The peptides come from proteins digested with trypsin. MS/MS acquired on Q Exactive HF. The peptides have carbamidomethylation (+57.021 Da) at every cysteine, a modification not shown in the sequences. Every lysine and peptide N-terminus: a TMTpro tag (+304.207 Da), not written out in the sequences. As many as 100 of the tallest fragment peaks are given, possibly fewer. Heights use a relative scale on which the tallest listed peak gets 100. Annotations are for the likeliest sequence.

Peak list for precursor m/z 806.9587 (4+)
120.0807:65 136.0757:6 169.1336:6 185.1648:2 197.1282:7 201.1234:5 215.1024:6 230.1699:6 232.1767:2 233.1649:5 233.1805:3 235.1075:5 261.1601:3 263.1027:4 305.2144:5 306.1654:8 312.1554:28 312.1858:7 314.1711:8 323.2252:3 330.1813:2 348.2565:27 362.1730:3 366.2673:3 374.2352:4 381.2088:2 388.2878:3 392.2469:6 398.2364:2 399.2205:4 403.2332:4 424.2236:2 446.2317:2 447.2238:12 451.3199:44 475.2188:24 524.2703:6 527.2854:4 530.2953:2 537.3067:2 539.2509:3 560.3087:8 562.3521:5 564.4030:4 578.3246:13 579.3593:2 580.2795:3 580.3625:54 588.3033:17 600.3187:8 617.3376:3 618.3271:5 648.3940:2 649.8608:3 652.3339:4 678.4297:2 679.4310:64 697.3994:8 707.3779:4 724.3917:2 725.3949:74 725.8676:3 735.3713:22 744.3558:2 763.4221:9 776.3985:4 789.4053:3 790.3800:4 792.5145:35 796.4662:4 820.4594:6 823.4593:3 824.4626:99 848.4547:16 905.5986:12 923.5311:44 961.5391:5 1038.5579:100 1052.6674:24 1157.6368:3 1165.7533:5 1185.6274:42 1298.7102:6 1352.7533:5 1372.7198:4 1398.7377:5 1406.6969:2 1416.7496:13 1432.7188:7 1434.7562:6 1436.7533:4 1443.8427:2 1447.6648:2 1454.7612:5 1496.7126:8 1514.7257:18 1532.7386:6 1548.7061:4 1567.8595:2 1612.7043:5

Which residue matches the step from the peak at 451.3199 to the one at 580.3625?
Observed difference: 129.0426. Matching residue: glutamate (E). Residue mass: 129.0426.

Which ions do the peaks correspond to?
mz,ion
451.3199,y(1) +K
580.3625,y(2) +E
679.4310,y(3) +V
792.5145,y(4) +I
905.5986,y(5) +L
1052.6674,y(6) +F
1165.7533,y(7) +I
1443.8427,y(9) +DY
392.2469,b(1) +S
578.3246,b(2) +W
725.3949,b(3) +F
824.4626,b(4) +V
923.5311,b(5) +V
1038.5579,b(6) +D
1185.6274,b(7) +F
1298.7102,b(8) +I
562.3521,y(2)-18
707.3779,b(3)-18
1454.7612,b(10)-18
1567.8595,b(11)-18
697.3994,a(3)
796.4662,a(4)
1157.6368,a(7)
169.1336,int PV-28
197.1282,int PV
201.1234,int IS
215.1024,int VD
233.1649,int FI-28
235.1075,int DF-28
261.1601,int FI
263.1027,int DF
312.1554,int PVD
314.1711,int VVD
362.1730,int VDF
424.2236,int YIF
475.2188,int PVDY
537.3067,int YIFL
539.2509,int DYIF
588.3033,int PVDYI
735.3713,int PVDYIF
120.0807,immonium F
136.0757,immonium Y
305.2144,whole tag

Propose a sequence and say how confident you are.
SWFVVDFISSIPVDYIFLIVEK
Confidence in the match: 99%

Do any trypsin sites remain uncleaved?
No site was missed.

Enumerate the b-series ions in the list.
b1, b2, b3, b4, b5, b6, b7 and b8.

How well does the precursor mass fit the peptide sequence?
Computed m/z 806.9590, giving -0.4 ppm error.

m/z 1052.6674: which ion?
The ion observed at m/z 1052.6674 is y(6). It represents the last 6 residues (FLIVEK), charge 1+.